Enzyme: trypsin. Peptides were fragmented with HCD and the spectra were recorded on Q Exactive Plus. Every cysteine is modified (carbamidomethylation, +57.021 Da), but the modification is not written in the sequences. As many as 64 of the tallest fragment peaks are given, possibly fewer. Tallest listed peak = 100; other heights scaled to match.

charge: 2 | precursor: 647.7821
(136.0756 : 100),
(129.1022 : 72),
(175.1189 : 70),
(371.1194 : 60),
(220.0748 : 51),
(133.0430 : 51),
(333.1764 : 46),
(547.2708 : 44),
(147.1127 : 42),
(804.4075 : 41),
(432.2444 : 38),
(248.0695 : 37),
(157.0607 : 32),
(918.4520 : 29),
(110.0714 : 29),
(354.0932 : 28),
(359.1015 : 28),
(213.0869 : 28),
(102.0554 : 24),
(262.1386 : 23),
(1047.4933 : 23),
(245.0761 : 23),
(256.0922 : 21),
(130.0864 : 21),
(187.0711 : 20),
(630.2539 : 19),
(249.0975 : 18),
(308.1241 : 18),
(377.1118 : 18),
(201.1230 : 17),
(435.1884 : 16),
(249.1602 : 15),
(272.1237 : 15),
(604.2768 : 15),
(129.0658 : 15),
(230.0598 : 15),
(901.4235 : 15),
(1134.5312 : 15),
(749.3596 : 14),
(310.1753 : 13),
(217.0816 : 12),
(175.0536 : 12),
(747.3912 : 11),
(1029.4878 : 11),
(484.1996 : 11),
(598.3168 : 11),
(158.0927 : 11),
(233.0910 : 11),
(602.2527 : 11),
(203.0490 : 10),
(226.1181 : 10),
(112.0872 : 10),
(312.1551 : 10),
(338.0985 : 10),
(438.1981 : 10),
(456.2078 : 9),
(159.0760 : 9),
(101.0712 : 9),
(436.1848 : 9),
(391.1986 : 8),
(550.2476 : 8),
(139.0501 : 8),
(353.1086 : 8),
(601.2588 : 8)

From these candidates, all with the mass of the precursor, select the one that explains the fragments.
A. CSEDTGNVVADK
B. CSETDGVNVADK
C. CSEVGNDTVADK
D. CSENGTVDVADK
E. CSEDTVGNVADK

Choose D, CSENGTVDVADK.

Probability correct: 99%
Identified fragments: 147.11 is y1; 262.14 is y2; 333.18 is y3; 432.24 is y4; 547.27 is y5; 747.39 is y7; 804.41 is y8; 918.45 is y9; 1047.49 is y10; 1134.53 is y11; 248.07 is b2; 377.11 is b3; 129.10 is y1-18; 130.09 is y1-17; 901.42 is y9-17; 1029.49 is y10-18; 230.06 is b2-18; 359.10 is b3-18; 133.04 is a1; 220.07 is a2; 102.06 is imm E